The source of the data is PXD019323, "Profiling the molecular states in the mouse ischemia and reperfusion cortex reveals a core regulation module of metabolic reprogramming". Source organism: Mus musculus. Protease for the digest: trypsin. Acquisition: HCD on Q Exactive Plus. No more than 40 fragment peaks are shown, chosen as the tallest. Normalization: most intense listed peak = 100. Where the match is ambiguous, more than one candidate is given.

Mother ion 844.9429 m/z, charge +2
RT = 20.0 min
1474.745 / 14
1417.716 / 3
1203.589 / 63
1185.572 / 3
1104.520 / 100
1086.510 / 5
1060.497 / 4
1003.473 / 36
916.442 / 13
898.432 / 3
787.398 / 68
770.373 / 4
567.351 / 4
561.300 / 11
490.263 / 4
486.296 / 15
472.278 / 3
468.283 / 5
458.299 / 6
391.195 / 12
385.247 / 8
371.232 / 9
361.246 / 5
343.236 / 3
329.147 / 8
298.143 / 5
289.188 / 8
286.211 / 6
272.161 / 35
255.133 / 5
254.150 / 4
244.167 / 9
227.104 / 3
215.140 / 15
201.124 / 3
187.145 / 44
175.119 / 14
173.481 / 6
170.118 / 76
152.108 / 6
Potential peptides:
1. TLGK(hib)VTSEPEAVSER (0.90)
Molecular formula: C71H121N19O28 | Theoretical neutral mass: 1687.8628 Da | Explained intensity: 80% | Cleavages seen: 11 of 14 | Protein match: Microtubule-associated protein 2 (Map2, P20357) | Species: Mus musculus | Residues whose order the peaks leave open: T1-L2, P9-E10, S13-E14
Annotation:
175.119: y1
187.145: a2
201.124: int VT
215.140: b2
227.104: int EP
244.167: a3
254.150: b3-H2O
272.161: b3
298.143: int PEA
371.232: int GK(hib)V
385.247: int LGK(hib)
391.195: y3
458.299: a4
468.283: b4-H2O
472.278: int GK(hib)VT
486.296: b4
490.263: y4
561.300: y5
567.351: b5-H2O
770.373: y7-NH3
787.398: y7
898.432: y8-H2O
916.442: y8
1003.473: y9
1086.510: y10-H2O
1104.520: y10
1185.572: y11-H2O
1203.589: y11
1417.716: y12
1474.745: y13